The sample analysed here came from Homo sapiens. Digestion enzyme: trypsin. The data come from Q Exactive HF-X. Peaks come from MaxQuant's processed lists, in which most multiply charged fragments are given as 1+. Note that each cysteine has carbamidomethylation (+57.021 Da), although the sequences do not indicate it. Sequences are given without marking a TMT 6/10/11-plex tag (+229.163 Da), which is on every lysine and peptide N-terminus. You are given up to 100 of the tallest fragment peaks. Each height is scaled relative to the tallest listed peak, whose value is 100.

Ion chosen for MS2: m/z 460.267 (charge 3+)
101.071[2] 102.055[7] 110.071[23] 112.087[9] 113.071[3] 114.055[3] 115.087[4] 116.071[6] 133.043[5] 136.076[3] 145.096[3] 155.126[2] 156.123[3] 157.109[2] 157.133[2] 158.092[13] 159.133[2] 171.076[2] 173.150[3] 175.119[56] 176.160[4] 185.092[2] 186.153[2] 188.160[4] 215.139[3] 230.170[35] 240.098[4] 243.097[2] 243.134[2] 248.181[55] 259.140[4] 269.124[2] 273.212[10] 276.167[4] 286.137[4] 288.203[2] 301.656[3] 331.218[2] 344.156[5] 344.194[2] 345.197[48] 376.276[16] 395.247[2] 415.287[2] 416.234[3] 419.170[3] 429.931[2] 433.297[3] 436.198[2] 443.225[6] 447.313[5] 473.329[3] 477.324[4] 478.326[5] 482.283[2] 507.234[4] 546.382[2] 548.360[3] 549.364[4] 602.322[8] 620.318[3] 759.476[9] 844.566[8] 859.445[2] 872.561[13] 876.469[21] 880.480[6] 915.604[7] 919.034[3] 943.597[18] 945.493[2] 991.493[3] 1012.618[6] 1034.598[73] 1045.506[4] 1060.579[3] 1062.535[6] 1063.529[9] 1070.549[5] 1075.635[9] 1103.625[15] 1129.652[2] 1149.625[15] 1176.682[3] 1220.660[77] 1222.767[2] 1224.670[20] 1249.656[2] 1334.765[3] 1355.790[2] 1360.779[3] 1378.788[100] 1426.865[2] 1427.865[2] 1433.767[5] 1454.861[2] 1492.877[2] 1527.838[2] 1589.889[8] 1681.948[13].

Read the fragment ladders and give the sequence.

The precursor at m/z 460.267 with charge 3+ has a neutral mass of 1377.779 Da.

y-ion series, C-terminus onward, starting at 19.018 (water plus a proton):
y1 175.119: +156.101 = R
y2 276.167: +101.048 = T
y3 436.198: +160.031 = C(+57.02)
y4 507.234: +71.036 = A
y5 620.318: +113.084 = L/I
y7 1034.598: +414.280 = tentatively G + K(+229.16), order unknown
The last y ion falls 344.19 short of MH+, which corresponds to tentatively D, after taking off the terminal +229.16

b series, N-terminal end first, starting from the mass of a proton (1.007):
b1 345.197: +344.190 = tentatively D, after taking off the terminal +229.16
b3 759.476: +414.279 = tentatively G + K(+229.16), order unknown
b4 872.561: +113.085 = L/I
b5 943.597: +71.036 = A
b6 1103.625: +160.028 = C(+57.02)
Between the last b ion and the whole peptide (MH+ - H2O): 257.15 = tentatively R + T, order unknown

The steps fix {344.190}{414.279}LACTR, where a mass stands for residues that they leave open. Mass does not tell L from I, so L stands for either.

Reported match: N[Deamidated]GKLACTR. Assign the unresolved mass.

The gap of 344.190 is [TMT6plex]-N[Deamidated], calculated 344.190.
The gap of 414.279 is GK[TMT6plex], calculated 414.279.
Its calculated mass is 1377.780 Da, and the precursor gives 1377.779.

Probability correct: 0.99
What each peak is:
175.119	y1
276.167	y2
436.198	y3
507.234	y4
620.318	y5
1034.598	y7
345.197	b1
759.476	b3
872.561	b4
943.597	b5
1103.625	b6
157.109	y1-H2O
158.092	y1-NH3
259.140	y2-NH3
419.170	y3-NH3
301.656	y5-H2O^2+
844.566	a4
915.604	a5
1075.635	a6
1378.788	precursor
112.087	R-NH3 immonium
133.043	C(cam) immonium
230.170	intact tag